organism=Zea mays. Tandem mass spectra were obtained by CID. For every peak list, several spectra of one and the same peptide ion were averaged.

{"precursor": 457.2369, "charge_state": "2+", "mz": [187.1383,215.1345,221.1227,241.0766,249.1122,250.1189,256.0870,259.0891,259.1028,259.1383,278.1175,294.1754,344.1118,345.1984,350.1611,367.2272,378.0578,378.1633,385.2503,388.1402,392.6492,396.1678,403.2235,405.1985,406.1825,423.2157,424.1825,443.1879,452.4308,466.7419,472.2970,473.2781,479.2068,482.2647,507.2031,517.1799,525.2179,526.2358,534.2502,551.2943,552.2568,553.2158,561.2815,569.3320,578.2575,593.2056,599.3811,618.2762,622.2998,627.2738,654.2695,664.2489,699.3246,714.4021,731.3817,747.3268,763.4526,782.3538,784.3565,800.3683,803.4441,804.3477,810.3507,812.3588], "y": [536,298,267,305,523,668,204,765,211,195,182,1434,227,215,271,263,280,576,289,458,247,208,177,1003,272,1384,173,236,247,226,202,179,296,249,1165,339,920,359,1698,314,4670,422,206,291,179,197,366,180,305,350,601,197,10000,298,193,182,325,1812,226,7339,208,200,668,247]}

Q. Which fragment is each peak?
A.
187.1383  a2+
215.1345  b2+
241.0766  int EE-H2O
259.0891  int EE
294.1754  y2+
350.1611  y5++
378.1633  int TFE
423.2157  y3+
507.2031  int TFEE
534.2502  y4-H2O+
552.2568  y4+
553.2158  int FEEF
699.3246  y5+
782.3538  y6-H2O+
800.3683  y6+

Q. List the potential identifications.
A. LTFEEFK, probability 0.99

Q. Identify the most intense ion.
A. Identity of m/z 699.3246: y5+ - the last 5 residues (FEEFK), charge 1+.

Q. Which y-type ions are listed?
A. y2, y3, y4, y5 and y6.

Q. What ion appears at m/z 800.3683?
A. m/z 800.3683 is labelled y6+, which refers to the last 6 residues (TFEEFK), charge 1+.